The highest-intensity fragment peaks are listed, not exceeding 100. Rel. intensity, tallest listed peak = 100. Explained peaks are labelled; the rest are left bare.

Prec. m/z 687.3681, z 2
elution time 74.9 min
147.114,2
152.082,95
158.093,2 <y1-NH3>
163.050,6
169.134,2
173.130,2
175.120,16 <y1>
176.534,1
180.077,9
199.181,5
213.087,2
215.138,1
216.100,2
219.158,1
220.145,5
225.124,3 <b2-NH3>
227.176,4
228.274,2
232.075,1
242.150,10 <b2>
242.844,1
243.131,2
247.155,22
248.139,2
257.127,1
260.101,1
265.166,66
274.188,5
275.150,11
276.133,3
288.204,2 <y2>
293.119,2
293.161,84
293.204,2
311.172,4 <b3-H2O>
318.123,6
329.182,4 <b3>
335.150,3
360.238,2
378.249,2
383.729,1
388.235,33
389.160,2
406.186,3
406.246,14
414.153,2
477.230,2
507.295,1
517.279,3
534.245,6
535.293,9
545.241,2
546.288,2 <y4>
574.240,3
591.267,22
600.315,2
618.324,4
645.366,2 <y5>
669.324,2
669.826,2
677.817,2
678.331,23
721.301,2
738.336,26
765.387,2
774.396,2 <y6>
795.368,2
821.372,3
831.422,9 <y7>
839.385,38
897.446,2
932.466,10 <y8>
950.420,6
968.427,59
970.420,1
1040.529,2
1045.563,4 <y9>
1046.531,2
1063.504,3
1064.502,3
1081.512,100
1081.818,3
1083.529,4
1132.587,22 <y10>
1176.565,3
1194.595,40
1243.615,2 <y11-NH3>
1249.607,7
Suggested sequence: IQSLTGEVEEIR
Estimated confidence: 90%
PTMs: none | Elemental formula: C58H100N16O22 | Error: +1.3 ppm | Order not fixed by the main ion series: I1-Q2

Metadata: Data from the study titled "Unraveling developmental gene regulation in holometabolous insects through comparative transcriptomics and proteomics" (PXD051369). Sample species: Bombyx mori. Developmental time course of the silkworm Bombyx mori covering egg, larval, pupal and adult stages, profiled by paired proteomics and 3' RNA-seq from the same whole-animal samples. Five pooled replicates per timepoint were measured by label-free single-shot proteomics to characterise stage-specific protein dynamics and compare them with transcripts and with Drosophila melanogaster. Enzymatic digestion was performed using trypsin. Acquired on Orbitrap Exploris 480 with HCD.